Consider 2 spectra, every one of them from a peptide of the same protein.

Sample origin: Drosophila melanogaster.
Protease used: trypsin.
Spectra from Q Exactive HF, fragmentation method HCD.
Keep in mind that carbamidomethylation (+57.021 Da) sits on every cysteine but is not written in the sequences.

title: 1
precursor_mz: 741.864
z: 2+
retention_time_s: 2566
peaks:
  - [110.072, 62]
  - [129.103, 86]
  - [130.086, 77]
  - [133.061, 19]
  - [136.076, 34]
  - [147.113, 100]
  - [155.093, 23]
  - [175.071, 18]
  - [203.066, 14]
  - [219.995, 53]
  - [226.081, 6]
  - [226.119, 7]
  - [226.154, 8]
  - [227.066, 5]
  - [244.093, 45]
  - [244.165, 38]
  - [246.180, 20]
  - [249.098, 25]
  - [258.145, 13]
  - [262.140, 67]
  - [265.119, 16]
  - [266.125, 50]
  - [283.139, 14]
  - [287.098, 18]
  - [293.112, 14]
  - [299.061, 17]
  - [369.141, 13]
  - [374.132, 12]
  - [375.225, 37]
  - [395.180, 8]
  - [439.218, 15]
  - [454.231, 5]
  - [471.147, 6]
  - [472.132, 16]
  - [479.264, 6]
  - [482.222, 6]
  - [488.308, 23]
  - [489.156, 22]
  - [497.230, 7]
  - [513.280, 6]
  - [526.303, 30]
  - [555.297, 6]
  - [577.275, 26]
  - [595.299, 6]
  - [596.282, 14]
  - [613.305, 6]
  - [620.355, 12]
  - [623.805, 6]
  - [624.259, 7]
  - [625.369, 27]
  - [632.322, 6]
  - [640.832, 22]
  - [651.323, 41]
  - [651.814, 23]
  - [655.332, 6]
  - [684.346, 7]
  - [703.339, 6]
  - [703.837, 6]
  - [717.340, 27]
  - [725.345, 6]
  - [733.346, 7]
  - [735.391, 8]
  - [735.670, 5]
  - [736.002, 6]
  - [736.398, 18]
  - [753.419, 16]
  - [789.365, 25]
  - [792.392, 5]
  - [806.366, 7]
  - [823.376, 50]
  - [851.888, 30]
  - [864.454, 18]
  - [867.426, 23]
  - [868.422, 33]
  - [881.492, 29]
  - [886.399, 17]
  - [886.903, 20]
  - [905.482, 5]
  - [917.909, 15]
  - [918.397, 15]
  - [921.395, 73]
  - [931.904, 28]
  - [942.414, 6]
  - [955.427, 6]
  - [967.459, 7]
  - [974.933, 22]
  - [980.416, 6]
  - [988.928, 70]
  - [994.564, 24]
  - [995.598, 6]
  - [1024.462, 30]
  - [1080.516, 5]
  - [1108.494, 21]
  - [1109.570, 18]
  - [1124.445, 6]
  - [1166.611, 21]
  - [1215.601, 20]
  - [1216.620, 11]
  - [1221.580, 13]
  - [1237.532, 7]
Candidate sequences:
1. DSNGDIQQHLIDK - very strong, 99%
Peak assignments:
147.113 y1
262.140 y2
375.225 y3
488.308 y4
625.369 y5
753.419 y6
881.492 y7
994.564 y8
555.297 y9²⁺
1166.611 y10
640.832 y11²⁺
684.346 y12²⁺
203.066 b2
374.132 b4
489.156 b5
1108.494 b10
1221.580 b11
129.103 y1-H2O
130.086 y1-NH3
736.398 y6-NH3
864.454 y7-NH3
632.322 y11-NH3²⁺
471.147 b5-H2O
472.132 b5-NH3
175.071 a2
733.346 p-NH3²⁺
287.098 internal-NGD
110.072 imm(H)
Probable second peptide in the scan: YEELRDDNRLEPDGCNVK (3+), giving y2 246.180, b2 293.112, y5 577.275, b6 806.366, y8 918.397, b7 921.395

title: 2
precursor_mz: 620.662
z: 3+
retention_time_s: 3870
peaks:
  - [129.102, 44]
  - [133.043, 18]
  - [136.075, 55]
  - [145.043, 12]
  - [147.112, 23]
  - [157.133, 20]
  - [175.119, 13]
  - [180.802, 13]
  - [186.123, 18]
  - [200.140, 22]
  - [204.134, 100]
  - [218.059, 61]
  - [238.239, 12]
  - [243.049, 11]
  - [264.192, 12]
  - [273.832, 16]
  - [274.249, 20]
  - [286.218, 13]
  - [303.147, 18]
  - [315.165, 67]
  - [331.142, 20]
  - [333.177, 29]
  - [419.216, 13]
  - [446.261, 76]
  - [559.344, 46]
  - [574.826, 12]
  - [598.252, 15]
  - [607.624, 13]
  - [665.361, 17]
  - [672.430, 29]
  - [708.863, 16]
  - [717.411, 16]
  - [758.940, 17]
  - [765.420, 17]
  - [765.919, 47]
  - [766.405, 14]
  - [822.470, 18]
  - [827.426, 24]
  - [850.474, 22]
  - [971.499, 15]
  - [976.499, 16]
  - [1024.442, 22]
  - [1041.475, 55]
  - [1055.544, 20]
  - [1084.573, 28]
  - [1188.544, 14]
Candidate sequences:
1. CGILRPNDDFLILEGK - very strong, 99%
Peak assignments:
147.112 y1
204.134 y2
333.177 y3
446.261 y4
559.344 y5
672.430 y6
765.420 y13²⁺
850.474 y15²⁺
218.059 b2
331.142 b3
1041.475 b9
1188.544 b10
129.102 y1-H2O
186.123 y2-H2O
315.165 y3-H2O
1024.442 b9-NH3
133.043 a1
303.147 a3

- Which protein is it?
  Calcium-transporting ATPase (PMCA, Q59DP9).

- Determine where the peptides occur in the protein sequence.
  CGILRPNDDFLILEGK (715-730), DSNGDIQQHLIDK (738-750).

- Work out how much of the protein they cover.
  The sequence coverage is 29 of 1255 residues, equal to 2%.